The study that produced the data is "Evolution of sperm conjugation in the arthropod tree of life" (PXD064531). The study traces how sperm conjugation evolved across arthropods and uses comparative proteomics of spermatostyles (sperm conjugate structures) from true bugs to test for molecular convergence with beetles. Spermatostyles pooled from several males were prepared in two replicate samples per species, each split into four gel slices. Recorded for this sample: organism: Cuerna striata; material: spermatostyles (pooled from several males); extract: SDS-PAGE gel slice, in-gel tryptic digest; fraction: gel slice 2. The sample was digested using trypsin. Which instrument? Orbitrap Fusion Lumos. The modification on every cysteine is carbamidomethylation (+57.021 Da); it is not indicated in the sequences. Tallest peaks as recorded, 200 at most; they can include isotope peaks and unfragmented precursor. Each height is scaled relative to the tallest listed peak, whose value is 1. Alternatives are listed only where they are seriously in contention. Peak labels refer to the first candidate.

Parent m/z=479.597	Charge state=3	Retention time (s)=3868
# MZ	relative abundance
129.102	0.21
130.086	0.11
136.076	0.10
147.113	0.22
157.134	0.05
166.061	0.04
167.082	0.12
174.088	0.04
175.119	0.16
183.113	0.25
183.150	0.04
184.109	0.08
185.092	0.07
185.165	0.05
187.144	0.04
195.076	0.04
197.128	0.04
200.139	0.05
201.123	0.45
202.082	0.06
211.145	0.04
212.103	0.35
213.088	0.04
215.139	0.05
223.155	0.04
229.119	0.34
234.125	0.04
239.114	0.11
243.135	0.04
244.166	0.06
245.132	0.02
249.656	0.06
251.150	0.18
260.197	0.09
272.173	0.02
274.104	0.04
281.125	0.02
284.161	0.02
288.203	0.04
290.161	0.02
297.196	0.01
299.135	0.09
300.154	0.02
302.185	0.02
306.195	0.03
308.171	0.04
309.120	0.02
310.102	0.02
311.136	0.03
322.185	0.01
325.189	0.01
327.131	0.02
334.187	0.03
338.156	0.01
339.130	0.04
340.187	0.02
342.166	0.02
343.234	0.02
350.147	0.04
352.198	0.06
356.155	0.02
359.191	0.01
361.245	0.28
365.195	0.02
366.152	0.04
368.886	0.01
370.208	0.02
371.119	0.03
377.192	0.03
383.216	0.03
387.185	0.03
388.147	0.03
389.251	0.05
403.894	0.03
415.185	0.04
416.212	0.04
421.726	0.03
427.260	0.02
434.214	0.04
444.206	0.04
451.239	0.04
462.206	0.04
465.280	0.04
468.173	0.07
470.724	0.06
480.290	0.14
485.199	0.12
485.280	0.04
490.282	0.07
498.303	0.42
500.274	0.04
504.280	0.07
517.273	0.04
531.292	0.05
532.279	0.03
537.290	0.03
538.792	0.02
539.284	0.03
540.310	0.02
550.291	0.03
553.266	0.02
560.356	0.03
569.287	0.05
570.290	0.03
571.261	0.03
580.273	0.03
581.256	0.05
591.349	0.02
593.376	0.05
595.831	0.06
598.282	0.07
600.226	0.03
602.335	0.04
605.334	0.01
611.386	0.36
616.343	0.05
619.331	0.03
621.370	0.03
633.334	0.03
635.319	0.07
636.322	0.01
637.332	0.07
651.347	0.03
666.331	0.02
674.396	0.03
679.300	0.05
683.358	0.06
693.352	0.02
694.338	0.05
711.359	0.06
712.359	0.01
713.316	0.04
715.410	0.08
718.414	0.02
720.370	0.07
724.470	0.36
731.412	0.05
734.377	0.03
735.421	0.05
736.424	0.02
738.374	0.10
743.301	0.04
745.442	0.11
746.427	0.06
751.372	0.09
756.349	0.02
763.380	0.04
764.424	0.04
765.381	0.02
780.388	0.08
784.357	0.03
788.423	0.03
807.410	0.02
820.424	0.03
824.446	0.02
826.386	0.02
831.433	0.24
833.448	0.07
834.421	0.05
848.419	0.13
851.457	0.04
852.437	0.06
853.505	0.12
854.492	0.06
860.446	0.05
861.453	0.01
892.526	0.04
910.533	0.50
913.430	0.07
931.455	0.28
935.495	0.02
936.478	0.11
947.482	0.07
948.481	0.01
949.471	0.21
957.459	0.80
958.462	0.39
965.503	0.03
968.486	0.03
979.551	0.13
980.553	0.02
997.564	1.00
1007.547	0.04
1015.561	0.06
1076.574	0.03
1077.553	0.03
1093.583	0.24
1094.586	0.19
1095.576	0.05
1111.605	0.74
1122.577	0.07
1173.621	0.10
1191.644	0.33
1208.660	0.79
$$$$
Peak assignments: 129.102 (y(1)-H2O), 130.086 (y(1)-NH3), 147.113 (y(1)), 174.088 (internal NS-CO), 184.109 (internal PN-CO), 185.092 (internal DP-CO), 187.144 (internal TL-CO), 197.128 (internal TL-H2O), 201.123 (a(2)), 202.082 (internal NS), 212.103 (internal PN), 213.088 (internal DP), 215.139 (internal TL), 223.155 (internal LH-CO), 229.119 (b(2)), 239.114 (internal HT), 243.135 (internal EL), 249.656 (y(4)^2), 251.150 (internal LH), 260.197 (y(2)), 274.104 (internal SGE), 281.125 (internal PNS-H2O), 297.196 (y(5)-H2O^2), 299.135 (internal PNS), 300.154 (internal GEL), 306.195 (y(5)^2), 327.131 (internal DPN), 334.187 (internal LHT-H2O), 343.234 (y(3)-H2O), 352.198 (internal LHT), 356.155 (internal PNSG), 361.245 (y(3)), 387.185 (internal SGEL), 388.147 (internal NSGE), 427.260 (y(7)^2), 465.280 (internal LLHT), 480.290 (y(4)-H2O), 485.199 (internal PNSGE), 490.282 (y(9)-H2O^2), 498.303 (y(4)), 593.376 (y(5)-H2O), 595.831 (y(11)-H2O^2), 598.282 (internal PNSGEL), 611.386 (y(5)), 637.332 (b(12)-NH3^2), 713.316 (b(7)), 724.470 (y(6)), 826.386 (b(8)), 853.505 (y(7)), 892.526 (y(8)-H2O), 910.533 (y(8)), 979.551 (y(9)-H2O), 980.553 (y(9)-H2O M+1), 997.564 (y(9)), 1093.583 (y(10)-H2O), 1094.586 (y(10)-H2O M+1), 1111.605 (y(10)), 1191.644 (y(11)-NH3), 1208.660 (y(11))
Candidate sequences: {"IDPNSGELLHTLK": "99%"}
Mods: none
Chemical formula: C63H105N17O21
Share of listed intensity explained: 55%
Backbone bonds with an ion: 11 of 12
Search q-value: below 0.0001
Precursor neutral mass: 1435.769 Da